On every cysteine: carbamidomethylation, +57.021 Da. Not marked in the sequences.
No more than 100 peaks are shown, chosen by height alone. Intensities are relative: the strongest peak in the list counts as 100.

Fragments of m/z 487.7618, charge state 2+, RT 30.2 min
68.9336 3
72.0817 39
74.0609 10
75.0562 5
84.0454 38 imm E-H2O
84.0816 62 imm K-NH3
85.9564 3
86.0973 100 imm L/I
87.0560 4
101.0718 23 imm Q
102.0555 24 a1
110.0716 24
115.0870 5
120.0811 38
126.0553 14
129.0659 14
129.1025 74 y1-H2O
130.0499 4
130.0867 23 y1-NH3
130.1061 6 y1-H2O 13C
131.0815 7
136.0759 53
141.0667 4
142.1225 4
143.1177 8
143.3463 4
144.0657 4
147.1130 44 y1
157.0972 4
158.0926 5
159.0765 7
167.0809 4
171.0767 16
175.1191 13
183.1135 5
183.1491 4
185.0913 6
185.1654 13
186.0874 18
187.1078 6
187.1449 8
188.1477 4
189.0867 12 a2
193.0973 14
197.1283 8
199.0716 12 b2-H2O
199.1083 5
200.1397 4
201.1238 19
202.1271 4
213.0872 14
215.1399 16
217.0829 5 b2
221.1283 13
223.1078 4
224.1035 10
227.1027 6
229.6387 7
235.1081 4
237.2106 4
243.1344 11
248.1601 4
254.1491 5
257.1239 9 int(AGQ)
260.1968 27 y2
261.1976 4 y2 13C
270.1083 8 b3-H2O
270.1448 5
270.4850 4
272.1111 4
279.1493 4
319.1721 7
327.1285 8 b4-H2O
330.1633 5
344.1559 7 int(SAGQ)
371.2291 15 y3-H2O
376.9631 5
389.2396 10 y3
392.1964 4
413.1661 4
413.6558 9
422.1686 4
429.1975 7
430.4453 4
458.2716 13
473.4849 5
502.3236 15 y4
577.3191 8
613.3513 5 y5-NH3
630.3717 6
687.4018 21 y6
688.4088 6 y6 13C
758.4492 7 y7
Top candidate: ESAGQLELK (confidence 0.99)
PTMs: none | Precursor error: +1.0 ppm | Matched intensity: 48% | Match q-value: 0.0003 | Source protein: UDP-N-acetylglucosamine transferase subunit ALG13 (Alg13, Q9D8C3) | Neutral mass: 973.509 Da | Stretches of unproven order: E1-S2, G4-Q5

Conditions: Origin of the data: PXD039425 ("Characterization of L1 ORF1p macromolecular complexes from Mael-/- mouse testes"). Derived from Mus musculus. Recorded for this sample: strain: C57BL/6; material: testis extract; genotype: Mael knockout; time: 3 months of age; treatment: anti-ORF1p immunoprecipitation; rnase treatment: none. Cleavage enzyme: trypsin. Tandem mass spectra were obtained on Q Exactive by means of HCD fragmentation.